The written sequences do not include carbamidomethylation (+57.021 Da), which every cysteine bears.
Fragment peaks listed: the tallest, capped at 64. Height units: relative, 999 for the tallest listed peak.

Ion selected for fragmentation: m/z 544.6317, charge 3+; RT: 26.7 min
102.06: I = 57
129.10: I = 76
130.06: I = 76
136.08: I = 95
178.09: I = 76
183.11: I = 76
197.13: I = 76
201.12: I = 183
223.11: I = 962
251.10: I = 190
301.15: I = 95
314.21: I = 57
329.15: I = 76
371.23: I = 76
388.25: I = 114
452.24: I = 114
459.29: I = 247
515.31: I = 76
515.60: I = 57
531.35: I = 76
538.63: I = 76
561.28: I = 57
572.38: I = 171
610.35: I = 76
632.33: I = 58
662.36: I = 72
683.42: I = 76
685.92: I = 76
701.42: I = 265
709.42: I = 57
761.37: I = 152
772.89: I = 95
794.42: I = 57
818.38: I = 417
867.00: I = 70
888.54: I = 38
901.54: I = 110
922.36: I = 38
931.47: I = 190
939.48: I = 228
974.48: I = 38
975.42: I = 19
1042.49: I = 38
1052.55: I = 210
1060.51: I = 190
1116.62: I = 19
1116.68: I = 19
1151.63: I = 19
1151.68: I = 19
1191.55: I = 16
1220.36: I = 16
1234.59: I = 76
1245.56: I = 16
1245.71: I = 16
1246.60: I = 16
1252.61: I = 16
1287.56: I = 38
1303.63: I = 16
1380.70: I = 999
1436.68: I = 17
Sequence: LYHFAEGIEIAQKI (0.99)
Chemical formula: C77H118N18O21 | Calculated mass: 1630.8719 Da | Precursor error: +0.8 ppm | Share of listed intensity explained: 31% | Bonds covered: 7 of 13 | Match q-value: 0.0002 | Measured neutral mass: 1630.873 Da
Assigned peaks: 388.25 = y3 +QKI, 459.29 = y4 +A, 572.38 = y5 +I, 701.42 = y6 +E, 561.28 = b4, 761.37 = b6 +AE, 818.38 = b7 +G, 931.47 = b8 +I, 1060.51 = b9 +E, 371.23 = y3-NH3, 683.42 = y6-H2O, 1042.49 = b9-H2O, 538.63 = prec-H2O 3+, 102.06 = immonium E, 136.08 = immonium Y
Probably mixed in: SYGGDVIDDVTSKFK (3+), giving 251.10 = b2, 610.35 = y5, 709.42 = y6, 939.48 = y8, 1052.55 = y9, 1151.63 = y10, 1380.70 = y13

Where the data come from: Conditions of this sample: organism: Schwanniomyces etchellsii; strain: CECT 11406; material: yeast cells. Proteolysis was carried out with trypsin. The instrument used was TripleTOF 6600+.